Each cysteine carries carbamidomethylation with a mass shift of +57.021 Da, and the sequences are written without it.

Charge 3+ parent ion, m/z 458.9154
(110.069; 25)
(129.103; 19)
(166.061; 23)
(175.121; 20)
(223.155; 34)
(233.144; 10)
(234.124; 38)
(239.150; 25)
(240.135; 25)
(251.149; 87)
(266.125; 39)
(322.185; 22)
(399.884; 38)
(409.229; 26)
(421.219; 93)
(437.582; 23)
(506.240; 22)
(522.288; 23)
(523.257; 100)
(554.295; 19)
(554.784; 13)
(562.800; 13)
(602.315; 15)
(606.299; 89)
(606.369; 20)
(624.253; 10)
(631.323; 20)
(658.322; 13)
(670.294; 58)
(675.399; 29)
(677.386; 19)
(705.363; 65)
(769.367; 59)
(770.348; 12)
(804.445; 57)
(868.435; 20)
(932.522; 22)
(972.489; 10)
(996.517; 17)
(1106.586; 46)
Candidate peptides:
* LHQKVVM[Oxidation]NSFR (99%)
Formula: C60H99N19O16S
Calculated monoisotopic mass: 1373.7238 Da
Mass error: +0.4 ppm
Share of listed intensity explained: 70%
Backbone bonds with an ion: 9 of 10
Observed mass: 1373.724 Da
Ion assignments: y4 523.257 | y10^3 421.219 | y5-64 606.299 | b2 251.149 | y6-64 705.363 | y6 769.367 | y5 670.294 | y9-18 1106.586 | int HQ 266.125 | a2 223.155 | imm(H) 110.069 | prec-64^3 437.582 | y4-17 506.240 | y8-64 932.522 | y2 322.185 | y1 175.121 | y7 868.435 | y10^2 631.323 | b5 606.369 | y9-17^2 554.295 | y8 996.517 | y9^2 562.800 | b2-18 233.144

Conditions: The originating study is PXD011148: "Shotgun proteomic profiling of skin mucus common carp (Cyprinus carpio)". Taxonomy: Cyprinus carpio. Experimental condition: material: skin mucus; treatment: Ichthyophthirius multifiliis exposure by cohabitation; time: 1 day post-exposure; group: exposed 1 day. Digestion: trypsin. Instrument: TripleTOF 5600.